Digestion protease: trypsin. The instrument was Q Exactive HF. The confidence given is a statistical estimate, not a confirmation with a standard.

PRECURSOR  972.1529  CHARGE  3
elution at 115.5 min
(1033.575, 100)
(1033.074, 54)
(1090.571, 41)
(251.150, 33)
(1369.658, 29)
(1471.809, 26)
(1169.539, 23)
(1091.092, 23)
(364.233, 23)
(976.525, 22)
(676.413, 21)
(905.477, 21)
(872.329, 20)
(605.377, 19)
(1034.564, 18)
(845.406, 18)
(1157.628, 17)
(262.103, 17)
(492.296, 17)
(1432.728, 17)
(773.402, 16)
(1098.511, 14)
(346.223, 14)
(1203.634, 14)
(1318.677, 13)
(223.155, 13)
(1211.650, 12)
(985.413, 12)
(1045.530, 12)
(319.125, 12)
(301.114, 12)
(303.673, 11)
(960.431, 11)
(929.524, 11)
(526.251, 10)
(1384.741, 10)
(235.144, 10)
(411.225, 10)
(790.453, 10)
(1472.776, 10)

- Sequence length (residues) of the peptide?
  It contains 28 residues.

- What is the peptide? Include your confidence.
  HLIQLANDAGGLDNITVALIHAESEGDQ
Confidence: 0.99
Alternative assignments: none found

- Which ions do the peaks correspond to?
  262.103 [y2], 319.125 [y3], 872.329 [y8], 985.413 [y9], 1098.511 [y10], 1169.539 [y11], 1369.658 [y13], 251.150 [b2], 364.233 [b3], 492.296 [b4], 605.377 [b5], 676.413 [b6], 790.453 [b7], 905.477 [b8], 976.525 [b9], 1090.571 [b11], 1203.634 [b12], 1318.677 [b13], 1432.728 [b14], 773.402 [b15++], 301.114 [y3-H2O], 346.223 [b3-H2O], 223.155 [a2]

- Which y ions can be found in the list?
  y2, y3, y8, y9, y10, y11 and y13.